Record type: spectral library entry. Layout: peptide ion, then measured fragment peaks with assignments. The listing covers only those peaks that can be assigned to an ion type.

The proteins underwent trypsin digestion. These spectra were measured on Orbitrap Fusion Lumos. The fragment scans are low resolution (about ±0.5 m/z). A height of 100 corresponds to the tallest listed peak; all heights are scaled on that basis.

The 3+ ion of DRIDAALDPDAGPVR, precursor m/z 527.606
mass=356.38;height=55.5 = y7++,
mass=413.94;height=29.9 = y8++,
mass=436.01;height=19.9 = b8++,
mass=470.18;height=35.0 = y9++,
mass=484.60;height=36.0 = b9++,
mass=489.53;height=24.8 = y14+++,
mass=499.38;height=14.7 = y5,
mass=571.35;height=22.0 = b5,
mass=642.37;height=100.0 = b6,
mass=711.49;height=35.8 = y7,
mass=733.52;height=22.4 = y14++,
mass=755.46;height=22.7 = b7,
mass=826.49;height=79.4 = y8,
mass=870.49;height=72.4 = b8
Confidence: high